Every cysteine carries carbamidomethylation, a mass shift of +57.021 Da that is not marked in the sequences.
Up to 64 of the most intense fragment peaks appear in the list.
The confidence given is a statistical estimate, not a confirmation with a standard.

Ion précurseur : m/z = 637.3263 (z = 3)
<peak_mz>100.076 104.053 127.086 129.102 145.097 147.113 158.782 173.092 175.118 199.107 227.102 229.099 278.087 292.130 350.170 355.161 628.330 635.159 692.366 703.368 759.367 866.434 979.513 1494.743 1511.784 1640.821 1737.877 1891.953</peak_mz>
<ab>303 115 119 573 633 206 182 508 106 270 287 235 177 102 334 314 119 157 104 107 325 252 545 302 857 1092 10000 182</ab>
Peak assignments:
y1	147.113
y7	866.434
y8	979.513
y11^2	692.366
y12	1511.784
y13	1640.821
y14	1737.877
b2	173.092
y1-18	129.102
y12-17	1494.743
a2	145.097
internal TP	199.107
internal PE	227.102
internal QY	292.130
internal PEQ	355.161
internal PEQYQI	759.367
Possible peptides:
1) ATPEQYQILKENYGQK (fairly high)
Modifications: none
Formula: C85H132N22O28
Error: -0.6 ppm
Share of listed intensity explained: 88%
Backbone bonds with an ion: 7 of 15
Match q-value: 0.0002
Source protein: Farnesyl pyrophosphate synthase (FDPS, P14324)
Protein's organism: Homo sapiens
Observed mass: 1908.957 Da

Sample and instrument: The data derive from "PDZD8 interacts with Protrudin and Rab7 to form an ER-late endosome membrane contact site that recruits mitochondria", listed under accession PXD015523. Origin (species): Homo sapiens. Sample details: strain: HCT116; material: cells; treatment: DSP crosslinking; extract: immunoprecipitation, on-bead tryptic digest. Protease used: trypsin. Instrument = Q Exactive Plus. Fragment m/z values are singly charged equivalents where a charge could be assigned, and as recorded otherwise.